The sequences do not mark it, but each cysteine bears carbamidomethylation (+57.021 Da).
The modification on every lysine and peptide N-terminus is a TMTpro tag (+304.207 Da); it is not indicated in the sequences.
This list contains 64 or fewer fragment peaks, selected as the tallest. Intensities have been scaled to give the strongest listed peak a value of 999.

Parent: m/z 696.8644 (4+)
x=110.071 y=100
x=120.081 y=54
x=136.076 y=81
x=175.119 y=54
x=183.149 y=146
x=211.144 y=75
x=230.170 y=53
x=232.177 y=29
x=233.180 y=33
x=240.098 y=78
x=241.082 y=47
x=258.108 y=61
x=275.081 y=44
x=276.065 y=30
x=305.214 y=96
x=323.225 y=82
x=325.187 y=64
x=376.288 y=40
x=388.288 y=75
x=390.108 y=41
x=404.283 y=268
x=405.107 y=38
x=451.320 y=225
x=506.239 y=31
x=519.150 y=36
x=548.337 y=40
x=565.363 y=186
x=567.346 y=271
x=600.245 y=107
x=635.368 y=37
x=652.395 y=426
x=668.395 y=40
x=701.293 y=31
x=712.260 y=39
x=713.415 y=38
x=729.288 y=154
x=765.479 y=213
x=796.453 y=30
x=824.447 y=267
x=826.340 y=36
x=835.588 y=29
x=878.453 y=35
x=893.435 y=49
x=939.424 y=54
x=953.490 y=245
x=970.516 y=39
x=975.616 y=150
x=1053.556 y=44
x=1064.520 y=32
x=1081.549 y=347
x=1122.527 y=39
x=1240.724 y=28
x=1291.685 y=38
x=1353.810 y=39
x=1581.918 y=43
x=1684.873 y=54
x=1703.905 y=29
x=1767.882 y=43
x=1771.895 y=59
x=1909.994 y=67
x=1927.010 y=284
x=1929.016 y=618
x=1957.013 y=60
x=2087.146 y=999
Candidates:
* VYEQEQPLNCDEPILSNK, probability 0.99
Molecular formula: C109[13C]14H196N26[15N]4O40S | Monoisotopic mass: 2783.4297 Da | Cleavages seen: 11 of 17 | Protein match: Phosphatidylethanolamine-binding protein 1 (Pebp1, P31044) | Location: 124-141 | Species: Rattus norvegicus | Measured neutral mass: 2783.428 Da
Ion assignments: 136.076 Imm-Y | 183.149 int(PL-CO) | 211.144 int(PL) | 240.098 int(EQ-H2O) | 258.108 int(EQ) | 275.081 int(NC) | 276.065 int(CD) | 305.214 whole tag | 325.187 int(PLN) | 376.288 a1 | 390.108 int(NCD) | 404.283 b1 | 405.107 int(CDE) | 451.320 y1 | 519.150 int(NCDE) | 548.337 y2-NH3 | 565.363 y2 | 567.346 b2 | 600.245 int(PLNCD) | 635.368 y3-NH3 | 652.395 y3 | 668.395 a3 | 729.288 int(PLNCDE) | 765.479 y4 | 796.453 a4 | 824.447 b4 | 953.490 b5 | 975.616 y6 | 1053.556 a6 | 1064.520 b6-NH3 | 1081.549 b6 | 1291.685 b8 | 1703.905 y12

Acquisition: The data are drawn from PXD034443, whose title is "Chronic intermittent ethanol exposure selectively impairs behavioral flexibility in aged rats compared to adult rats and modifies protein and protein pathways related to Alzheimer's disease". Source species: Rattus norvegicus. Sample details: material: hippocampus; time: aged (70 weeks old at start); tmt mix: ethanol gavage and water gavage rats; fraction: 17. Protease for the digest: trypsin. Analysis was carried out on Q Exactive HF.